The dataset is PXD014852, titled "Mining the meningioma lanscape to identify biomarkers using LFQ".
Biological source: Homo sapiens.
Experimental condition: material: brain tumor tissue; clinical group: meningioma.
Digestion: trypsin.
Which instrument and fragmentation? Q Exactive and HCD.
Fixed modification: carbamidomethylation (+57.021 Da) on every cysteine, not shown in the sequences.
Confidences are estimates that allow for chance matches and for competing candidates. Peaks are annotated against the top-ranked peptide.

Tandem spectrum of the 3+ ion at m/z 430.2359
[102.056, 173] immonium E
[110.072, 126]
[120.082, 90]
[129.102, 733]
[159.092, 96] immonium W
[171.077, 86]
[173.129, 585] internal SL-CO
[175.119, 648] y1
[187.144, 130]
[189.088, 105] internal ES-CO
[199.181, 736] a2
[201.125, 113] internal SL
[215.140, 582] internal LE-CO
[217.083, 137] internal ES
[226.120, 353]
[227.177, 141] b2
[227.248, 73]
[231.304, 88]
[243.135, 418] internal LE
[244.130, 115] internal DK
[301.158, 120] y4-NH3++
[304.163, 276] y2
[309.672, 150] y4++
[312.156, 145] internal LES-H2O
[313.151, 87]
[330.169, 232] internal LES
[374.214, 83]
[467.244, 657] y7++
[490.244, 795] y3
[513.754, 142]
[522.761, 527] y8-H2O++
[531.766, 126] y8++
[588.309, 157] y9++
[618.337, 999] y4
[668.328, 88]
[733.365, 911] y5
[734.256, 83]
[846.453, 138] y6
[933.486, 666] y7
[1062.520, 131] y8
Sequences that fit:
#1 ILESLDKWER	99%
Modifications: none
Formula: C58H93N15O18
Precursor mass error: +2.8 ppm
Source protein: cAMP-dependent protein kinase type I-alpha regulatory subunit (PRKAR1A, P10644)
Location: 255-264
Species: Homo sapiens
Precursor neutral mass: 1287.686 Da
Order not shown by the fragments: none